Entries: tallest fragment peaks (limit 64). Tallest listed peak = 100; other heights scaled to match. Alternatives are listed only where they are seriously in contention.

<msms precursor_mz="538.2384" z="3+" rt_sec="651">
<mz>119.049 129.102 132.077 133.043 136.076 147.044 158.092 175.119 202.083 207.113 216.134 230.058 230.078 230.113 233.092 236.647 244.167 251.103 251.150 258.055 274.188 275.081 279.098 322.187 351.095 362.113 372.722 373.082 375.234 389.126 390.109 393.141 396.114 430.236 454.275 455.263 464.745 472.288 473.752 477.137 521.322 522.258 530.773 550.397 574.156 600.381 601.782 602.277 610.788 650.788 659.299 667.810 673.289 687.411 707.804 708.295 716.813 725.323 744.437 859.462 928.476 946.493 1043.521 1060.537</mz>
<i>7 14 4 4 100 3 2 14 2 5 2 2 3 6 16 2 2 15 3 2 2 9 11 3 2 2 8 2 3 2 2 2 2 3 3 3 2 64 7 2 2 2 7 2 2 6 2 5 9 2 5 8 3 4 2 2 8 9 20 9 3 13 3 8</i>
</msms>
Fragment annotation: y1 at 175.119 | y2 at 274.188 | y3 at 375.234 | y4 at 472.288 | y4^2 at 236.647 | y5 at 600.381 | y6 at 687.411 | y7 at 744.437 | y7^2 at 372.722 | y8 at 859.462 | y8^2 at 430.236 | y9 at 946.493 | y9^2 at 473.752 | y10 at 1060.537 | y10^2 at 530.773 | y11^2 at 610.788 | y12^2 at 667.810 | y13^2 at 725.323 | b2 at 279.098 | b3 at 393.141 | y1-NH3 at 158.092 | y4-H2O at 454.275 | y4-NH3 at 455.263 | y9-H2O at 928.476 | y9-H2O^2 at 464.745 | y10-NH3 at 1043.521 | y10-NH3^2 at 522.258 | y11-H2O^2 at 601.782 | y11-NH3^2 at 602.277 | y12-NH3^2 at 659.299 | y13-NH3^2 at 716.813 | a2 at 251.103 | internal NS at 202.083 | internal SK at 216.134 | internal DN at 230.078 | internal NC[Carbamidomethyl] at 275.081 | internal C[Carbamidomethyl]NS at 362.113 | internal NC[Carbamidomethyl]N at 389.126 | internal DNC[Carbamidomethyl] at 390.109 | internal C[Carbamidomethyl]NSD at 477.137 | immonium C(cam) at 133.043 | immonium Y at 136.076
Suggested sequence: YDNC[Carbamidomethyl]NSDGSKPTVR
Estimated probability: 99%
Modifications: carbamidomethylation on C4; Molecular formula: C64H101N21O26S; Theoretical neutral mass: 1611.6947 Da; Error: -0.8 ppm; Matched intensity: 82%; Order taken from the database: none

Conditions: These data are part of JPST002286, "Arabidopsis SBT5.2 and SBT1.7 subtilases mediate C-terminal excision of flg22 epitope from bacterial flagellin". Experimental condition: organism: Arabidopsis thaliana; strain: Columbia; material: leaf apoplastic fluid; genotype: wild type; extract: Lys-C/trypsin digest. Digestion of the proteins employed trypsin. Spectra were recorded on Q Exactive using HCD fragmentation.